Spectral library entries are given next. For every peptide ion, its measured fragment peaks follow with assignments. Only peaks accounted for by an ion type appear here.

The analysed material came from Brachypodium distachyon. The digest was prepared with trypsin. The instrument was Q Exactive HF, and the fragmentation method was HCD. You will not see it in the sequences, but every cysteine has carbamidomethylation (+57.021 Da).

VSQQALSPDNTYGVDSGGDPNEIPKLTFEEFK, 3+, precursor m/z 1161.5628
(120.081, 10) (imm. F), (129.102, 28) (y1-H2O), (130.086, 12) (y1-NH3), (147.113, 19) (y1),
(200.103, 10) (int QA), (216.098, 27) (int SQ), (226.154, 9) (int PK), (257.126, 23) (int QQ),
(294.181, 17) (y2), (297.156, 18) (b3-H2O), (313.187, 20) (int QAL), (327.130, 21) (int PDN),
(341.144, 10) (int PNE), (344.157, 24) (int SQQ), (415.193, 38) (int SQQA), (423.224, 13) (y3),
(443.225, 17) (b4), (496.250, 10) (b5-H2O), (497.235, 12) (b5-NH3), (514.264, 33) (b5),
(552.265, 13) (y4), (610.319, 11) (b6-NH3), (627.355, 18) (b6), (696.368, 13) (b7-H2O),
(699.333, 14) (y5), (714.376, 14) (b7), (796.418, 16) (y13²⁺), (800.383, 25) (y6),
(913.457, 14) (y7), (1138.615, 100) (y9), (1171.576, 9) (y21²⁺), (1251.681, 10) (y10),
(1385.161, 30) (y25²⁺), (1591.838, 77) (y13), (1907.906, 9) (y17), (1908.919, 15) (y17 iso1)
Confidence in the match: 99%

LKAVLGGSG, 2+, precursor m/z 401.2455
(115.051, 4) (int GG), (143.118, 17) (int AV-CO), (145.061, 77) (y2-H2O), (163.071, 100) (y2),
(171.113, 28) (int AV), (202.082, 51) (y3-H2O), (220.092, 15) (y3), (228.134, 21) (int LGG),
(242.187, 25) (b2), (259.104, 62) (y4-H2O), (270.182, 5) (int VLG), (277.115, 13) (y4),
(284.197, 9) (int AVL), (295.212, 5) (b3-H2O), (299.209, 12) (int KAV), (313.223, 12) (b3),
(315.166, 10) (int LGGS), (327.202, 30) (int VLGG), (341.218, 9) (int AVLG), (372.188, 22) (y5-H2O),
(384.295, 4) (a4), (390.198, 12) (y5), (412.292, 22) (b4), (525.376, 5) (b5),
(542.292, 6) (y7-H2O), (582.394, 4) (b6), (639.417, 10) (b7), (688.398, 9) (y8)
Confidence in the match: 99%

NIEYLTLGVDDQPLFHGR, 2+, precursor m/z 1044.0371
(120.081, 12) (imm. F), (136.076, 12) (imm. Y), (175.120, 17) (y1), (200.139, 58) (a2),
(211.144, 9) (int PL), (215.139, 7) (int LT), (225.124, 7) (int IE-H2O), (226.119, 29) (int QP),
(228.134, 85) (b2), (232.141, 29) (y2), (243.133, 9) (int IE), (293.114, 12) (int EY),
(340.149, 9) (b3-NH3), (357.176, 84) (b3), (360.194, 8) (int YLT-H2O), (369.201, 37) (y3),
(378.202, 6) (int YLT), (406.197, 8) (int IEY), (492.245, 7) (a4), (516.271, 18) (y4),
(520.240, 44) (b4), (616.294, 7) (b5-NH3), (633.322, 9) (b5), (716.362, 21) (b6-H2O),
(726.404, 37) (y6), (734.366, 12) (b6), (837.441, 10) (y7-NH3), (854.466, 45) (y7),
(969.492, 23) (y8), (1084.515, 38) (y9), (1183.580, 15) (y10), (1240.609, 100) (y11),
(1353.687, 34) (y12), (1454.736, 48) (y13), (1567.805, 20) (y14), (1730.857, 10) (y15),
(1859.913, 7) (y16)
Confidence in the match: 99%